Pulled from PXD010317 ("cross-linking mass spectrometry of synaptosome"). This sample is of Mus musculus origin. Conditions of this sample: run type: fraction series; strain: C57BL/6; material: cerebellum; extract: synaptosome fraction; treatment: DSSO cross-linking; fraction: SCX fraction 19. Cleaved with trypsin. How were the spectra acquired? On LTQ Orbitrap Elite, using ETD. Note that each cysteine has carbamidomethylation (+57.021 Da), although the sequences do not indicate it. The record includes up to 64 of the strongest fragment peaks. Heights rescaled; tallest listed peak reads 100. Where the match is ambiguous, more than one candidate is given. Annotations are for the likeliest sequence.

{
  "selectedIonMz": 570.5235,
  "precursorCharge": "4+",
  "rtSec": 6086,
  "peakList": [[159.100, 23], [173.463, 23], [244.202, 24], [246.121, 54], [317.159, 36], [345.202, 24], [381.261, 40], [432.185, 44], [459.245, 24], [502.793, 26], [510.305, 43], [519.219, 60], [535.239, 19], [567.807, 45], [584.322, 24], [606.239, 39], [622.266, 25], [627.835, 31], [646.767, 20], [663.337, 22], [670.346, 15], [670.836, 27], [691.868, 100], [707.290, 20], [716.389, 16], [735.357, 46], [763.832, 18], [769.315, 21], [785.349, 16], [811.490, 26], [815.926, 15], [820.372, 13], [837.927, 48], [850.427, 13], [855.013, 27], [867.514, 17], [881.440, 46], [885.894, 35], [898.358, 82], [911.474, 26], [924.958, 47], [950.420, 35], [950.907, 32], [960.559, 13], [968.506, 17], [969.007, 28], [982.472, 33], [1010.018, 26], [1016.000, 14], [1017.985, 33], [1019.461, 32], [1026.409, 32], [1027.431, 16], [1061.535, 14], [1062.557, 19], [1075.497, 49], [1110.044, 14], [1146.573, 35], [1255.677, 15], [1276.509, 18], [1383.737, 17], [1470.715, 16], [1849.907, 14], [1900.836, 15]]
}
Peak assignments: 535.24 is y_5; 622.27 is y_6; 246.12 is z_2; 317.16 is z_3; 432.19 is z_4; 519.22 is z_5; 769.32 is z_7; 898.36 is z_8; 1026.41 is z_9; 1276.51 is z_11; 707.29 is z_12^2; 763.83 is z_13^2; 820.37 is z_14^2; 885.89 is z_15^2; 950.42 is z_16^2; 244.20 is c_2; 381.26 is c_3; 510.31 is c_4; 867.51 is c_7; 502.79 is c_8^2; 584.32 is c_9^2; 627.84 is c_10^2; 691.87 is c_11^2; 837.93 is c_13^2; 881.44 is c_14^2; 924.96 is c_15^2; 982.47 is c_16^2; 1017.99 is c_17^2; 1075.50 is c_18^2; 1027.43 is z_9+H; 1900.84 is z_16+H
Best match: LLHEMLLHYSQEYSSDADK (99%)
Molecular formula: C100H151N25O34S
Calculated mass: 2278.0576 Da
Matched intensity: 59%
Bonds covered: 17 of 18
From protein: ADP-ribosylation factor-binding protein GGA3 (Gga3, Q8BMI3)
Species: Mus musculus
Measured neutral mass: 2278.065 Da
Order not shown by the fragments: none